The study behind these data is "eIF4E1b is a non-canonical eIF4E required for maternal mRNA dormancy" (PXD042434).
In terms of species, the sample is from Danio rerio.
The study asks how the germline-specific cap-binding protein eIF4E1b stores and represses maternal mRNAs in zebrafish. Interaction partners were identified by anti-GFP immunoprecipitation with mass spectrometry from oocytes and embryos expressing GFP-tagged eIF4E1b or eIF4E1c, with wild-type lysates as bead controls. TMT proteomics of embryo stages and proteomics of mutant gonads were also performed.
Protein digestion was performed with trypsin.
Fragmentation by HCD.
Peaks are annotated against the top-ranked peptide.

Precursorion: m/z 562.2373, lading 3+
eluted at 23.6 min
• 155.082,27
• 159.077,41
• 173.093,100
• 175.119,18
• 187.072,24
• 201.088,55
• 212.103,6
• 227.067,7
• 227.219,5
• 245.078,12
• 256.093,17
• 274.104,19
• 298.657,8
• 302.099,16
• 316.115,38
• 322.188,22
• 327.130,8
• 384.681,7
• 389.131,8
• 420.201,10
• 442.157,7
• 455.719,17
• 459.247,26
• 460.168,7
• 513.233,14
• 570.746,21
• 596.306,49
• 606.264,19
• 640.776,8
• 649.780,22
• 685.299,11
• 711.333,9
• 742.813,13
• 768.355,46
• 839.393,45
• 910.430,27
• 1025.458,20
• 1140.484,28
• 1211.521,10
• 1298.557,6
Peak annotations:
175.119	y1 +R
322.188	y2 +F
459.247	y3 +H
596.306	y4 +H
298.657	y4(2+)
711.333	y5 +D
768.355	y6 +G
384.681	y6(2+)
839.393	y7 +A
420.201	y7(2+)
910.430	y8 +A
455.719	y8(2+)
1025.458	y9 +D
513.233	y9(2+)
1140.484	y10 +D
570.746	y10(2+)
1211.521	y11 +A
606.264	y11(2+)
1298.557	y12 +S
649.780	y12(2+)
685.299	y13(2+) +A
742.813	y14(2+) +D
201.088	b2 +AE
316.115	b3 +D
640.776	y12-H2O(2+)
173.093	a2
159.077	int(AS)
187.072	int(DA)
227.067	int(ED-H2O)
245.078	int(ED)
256.093	int(DAS-H2O)
274.104	int(DAS)
302.099	int(ADD)
389.131	int(SADD)
Putative peptide: AEDASADDAAGDHHFR (confidence 99%)
Modified residues: none; Formula: C68H97N23O28; Calculated mass: 1683.6873 Da; Matched intensity: 93%; Cleavages seen: 14 of 15; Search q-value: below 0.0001; Protein match: SERPINE1 mRNA-binding protein 1 isoform X1 (serbp1a, F1Q5Q3); Position in protein: 308-323; Order not fixed by the main ion series: A1-E2